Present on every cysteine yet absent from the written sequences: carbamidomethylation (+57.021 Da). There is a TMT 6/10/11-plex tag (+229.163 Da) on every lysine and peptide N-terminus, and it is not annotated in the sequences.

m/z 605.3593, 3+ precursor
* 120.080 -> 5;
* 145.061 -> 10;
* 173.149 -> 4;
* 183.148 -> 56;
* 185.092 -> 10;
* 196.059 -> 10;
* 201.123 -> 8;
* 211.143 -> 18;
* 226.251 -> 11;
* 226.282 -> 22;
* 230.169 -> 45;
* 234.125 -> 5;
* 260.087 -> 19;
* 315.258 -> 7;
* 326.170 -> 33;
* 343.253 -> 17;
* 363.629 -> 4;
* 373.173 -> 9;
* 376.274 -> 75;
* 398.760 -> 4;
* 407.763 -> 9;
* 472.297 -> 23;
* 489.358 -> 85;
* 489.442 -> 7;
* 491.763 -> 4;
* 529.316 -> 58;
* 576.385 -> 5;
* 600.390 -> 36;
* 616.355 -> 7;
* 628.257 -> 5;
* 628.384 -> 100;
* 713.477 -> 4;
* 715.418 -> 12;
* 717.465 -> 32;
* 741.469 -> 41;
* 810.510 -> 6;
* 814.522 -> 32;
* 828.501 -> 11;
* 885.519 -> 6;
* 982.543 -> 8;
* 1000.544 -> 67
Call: IEGVLSGDPLDLK
Estimated confidence: near certain
PTMs: only the fixed ones
Monoisotopic mass: 1813.0603 Da
Bonds covered: 11 of 12
Protein match: Polyamine-transporting ATPase 13A3 (ATP13A3, Q9H7F0)
Protein's organism: Homo sapiens
Order not shown by the fragments: L10-D11
Ions assigned:
145.061,int(SG)
183.148,int(PL-CO)
201.123,int(LS)
211.143,int(PL)
230.169,intact tag
260.087,int(SGD)
315.258,a1
326.170,int(DPL)
343.253,b1
373.173,int(LSGD)
376.274,y1
398.760,y5-H2O++
407.763,y5++
472.297,b2
489.358,y2
529.316,b3
600.390,a4
628.384,b4
713.477,a5
717.465,y4
741.469,b5
814.522,y5
828.501,b6
885.519,b7
982.543,b8-H2O
1000.544,b8

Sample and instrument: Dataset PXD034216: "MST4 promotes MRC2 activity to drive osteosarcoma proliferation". The sample is from Homo sapiens. Sample conditions: strain: SaOS-2; material: osteosarcoma cells; tmt mix: MST4 overexpression and empty vector control, three replicates each. The peptides come from proteins digested with trypsin. Spectra were recorded on Orbitrap Fusion using HCD fragmentation.